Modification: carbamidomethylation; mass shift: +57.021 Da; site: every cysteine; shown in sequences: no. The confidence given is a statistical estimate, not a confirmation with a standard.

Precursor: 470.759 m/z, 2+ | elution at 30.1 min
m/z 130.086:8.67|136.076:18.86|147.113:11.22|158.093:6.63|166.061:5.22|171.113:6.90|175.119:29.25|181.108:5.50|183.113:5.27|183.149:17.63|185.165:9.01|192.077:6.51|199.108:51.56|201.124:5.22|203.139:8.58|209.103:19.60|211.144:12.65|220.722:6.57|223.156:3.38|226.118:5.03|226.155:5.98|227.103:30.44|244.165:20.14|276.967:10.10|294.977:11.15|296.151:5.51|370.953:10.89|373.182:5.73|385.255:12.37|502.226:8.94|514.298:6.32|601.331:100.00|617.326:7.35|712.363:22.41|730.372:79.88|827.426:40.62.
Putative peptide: LPESERLP
Estimated confidence: 0.99
Other possibilities: none found
Modifications: none | Molecular formula: C41H69N11O14 | Monoisotopic mass: 939.5025 Da | Explained intensity: 63% | Bond coverage: 6 of 7 | From protein: Albumin (ALB, P35747) | Residues: 463-470 | Precursor neutral mass: 939.503 Da | Residues whose order the peaks leave open: L7-P8
Matched peaks: a2+ 183.15; PE-CO internal 199.11; b2+ 211.14; PE internal 227.10; SER internal 373.18; y3+ 385.26; ESER internal 502.23; y4+ 514.30; y5+ 601.33; b6+ 712.36; y6+ 730.37; y7+ 827.43

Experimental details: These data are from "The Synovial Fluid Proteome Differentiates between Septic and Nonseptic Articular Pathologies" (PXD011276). The analysed material came from Equus caballus. Experimental condition: material: synovial fluid; health: osteochondrosis; extract: ProteoMiner low-abundance protein enrichment, on-bead tryptic digest. The proteins were cleaved with trypsin. Instrument | Q Exactive.